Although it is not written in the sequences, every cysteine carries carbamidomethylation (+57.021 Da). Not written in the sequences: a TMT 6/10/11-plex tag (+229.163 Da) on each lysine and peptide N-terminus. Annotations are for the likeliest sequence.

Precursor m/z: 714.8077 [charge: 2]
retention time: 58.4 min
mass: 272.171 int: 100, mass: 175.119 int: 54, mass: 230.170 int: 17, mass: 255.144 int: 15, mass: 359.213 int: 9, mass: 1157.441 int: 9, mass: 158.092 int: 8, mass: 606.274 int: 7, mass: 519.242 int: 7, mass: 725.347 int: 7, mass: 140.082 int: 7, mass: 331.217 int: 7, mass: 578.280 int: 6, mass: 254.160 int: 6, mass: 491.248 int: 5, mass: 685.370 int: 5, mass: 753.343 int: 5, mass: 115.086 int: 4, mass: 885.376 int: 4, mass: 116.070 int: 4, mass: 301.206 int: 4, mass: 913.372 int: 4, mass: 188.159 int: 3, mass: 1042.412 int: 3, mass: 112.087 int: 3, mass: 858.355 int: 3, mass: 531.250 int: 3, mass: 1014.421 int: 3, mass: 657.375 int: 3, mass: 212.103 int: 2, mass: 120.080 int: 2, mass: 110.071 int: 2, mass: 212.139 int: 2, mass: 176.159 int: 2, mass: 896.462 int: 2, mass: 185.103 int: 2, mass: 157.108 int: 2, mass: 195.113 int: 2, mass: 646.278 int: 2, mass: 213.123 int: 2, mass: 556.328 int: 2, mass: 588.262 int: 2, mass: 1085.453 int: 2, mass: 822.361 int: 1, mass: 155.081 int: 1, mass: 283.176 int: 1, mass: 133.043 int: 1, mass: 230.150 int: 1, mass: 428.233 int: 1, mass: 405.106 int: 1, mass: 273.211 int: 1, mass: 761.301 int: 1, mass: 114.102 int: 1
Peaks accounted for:
175.119 → y1
272.171 → y2
359.213 → b1
519.242 → b2
606.274 → b3
753.343 → b4
913.372 → b5
1042.412 → b6
1157.441 → b7
157.108 → y1-H2O
158.092 → y1-NH3
254.160 → y2-H2O
255.144 → y2-NH3
588.262 → b3-H2O
331.217 → a1
491.248 → a2
578.280 → a3
725.347 → a4
885.376 → a5
1014.421 → a6
405.106 → int CED
112.087 → immonium R-NH3
120.080 → immonium F
133.043 → immonium C(cam)
230.170 → cleaved tag
Potential peptides: {"ECSFCEDPR": "firm, 99%"}
Modified residues: only the fixed ones
Chemical formula: C55[13C]4H90N15[15N]O21S2
Error: -0.3 ppm
Cleavages seen: 8 of 8
Protein match: PHD finger protein 14 (PHF14, O94880)
Organism: Homo sapiens
Measured neutral mass: 1427.601 Da

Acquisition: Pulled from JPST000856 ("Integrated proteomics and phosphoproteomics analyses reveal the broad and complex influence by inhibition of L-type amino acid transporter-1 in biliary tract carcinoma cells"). The sample was obtained from Homo sapiens. Sample conditions: strain: KKU-100; material: biliary tract cancer cells; extract: whole proteome. Protein digestion was performed with trypsin. Measurements were performed with Q Exactive as the instrument.